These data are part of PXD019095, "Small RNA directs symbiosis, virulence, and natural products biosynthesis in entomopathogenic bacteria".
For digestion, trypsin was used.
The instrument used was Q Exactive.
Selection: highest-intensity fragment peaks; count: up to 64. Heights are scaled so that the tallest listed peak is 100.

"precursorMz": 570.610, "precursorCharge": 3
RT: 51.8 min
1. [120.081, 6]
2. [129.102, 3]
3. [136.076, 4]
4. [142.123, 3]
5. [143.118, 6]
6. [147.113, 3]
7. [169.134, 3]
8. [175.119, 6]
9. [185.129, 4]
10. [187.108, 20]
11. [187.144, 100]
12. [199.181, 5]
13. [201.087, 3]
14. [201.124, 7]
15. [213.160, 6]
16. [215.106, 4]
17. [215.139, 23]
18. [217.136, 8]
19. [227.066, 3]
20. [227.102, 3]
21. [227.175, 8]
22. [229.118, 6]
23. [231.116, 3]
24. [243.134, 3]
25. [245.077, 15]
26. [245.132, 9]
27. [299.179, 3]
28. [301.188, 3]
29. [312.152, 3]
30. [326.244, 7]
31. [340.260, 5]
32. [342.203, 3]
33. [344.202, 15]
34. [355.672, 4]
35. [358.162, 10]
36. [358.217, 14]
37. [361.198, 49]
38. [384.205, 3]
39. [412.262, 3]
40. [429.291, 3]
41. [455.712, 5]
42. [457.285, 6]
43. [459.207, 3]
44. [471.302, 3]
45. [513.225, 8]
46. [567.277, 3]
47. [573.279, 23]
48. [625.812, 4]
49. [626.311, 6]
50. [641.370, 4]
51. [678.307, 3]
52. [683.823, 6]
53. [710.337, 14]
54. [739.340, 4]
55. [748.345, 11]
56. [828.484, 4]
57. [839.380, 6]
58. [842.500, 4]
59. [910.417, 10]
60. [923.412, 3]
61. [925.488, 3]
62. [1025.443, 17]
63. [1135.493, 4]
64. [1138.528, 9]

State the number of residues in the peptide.
It has 14 residues.

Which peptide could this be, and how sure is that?
TLEDILDAEHPDWR [very high, 99%]

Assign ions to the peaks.
175.119 y1+, 187.144 a2+, 199.181 internal IL-CO, 201.087 internal AE, 201.124 internal DI-CO, 215.139 b2+, 227.066 internal ED-H2O, 227.175 internal IL, 229.118 internal DI, 243.134 internal LE, 245.077 internal ED, 342.203 internal DIL, 355.672 y5++, 358.162 internal LED, 361.198 y2+, 455.712 y7++, 459.207 b4+, 513.225 y8++, 573.279 y4+, 626.311 y10++, 683.823 y11++, 710.337 y5+, 739.340 y12-H2O++, 748.345 y12++, 839.380 y6+, 910.417 y7+, 1025.443 y8+, 1138.528 y9+

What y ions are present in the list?
y1, y2, y4, y5, y6, y7, y8, y9, y10, y11 and y12.

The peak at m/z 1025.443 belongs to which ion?
The signal at m/z 1025.443 corresponds to y8+, namely the last 8 residues (DAEHPDWR), charge 1+.

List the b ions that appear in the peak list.
b2 and b4.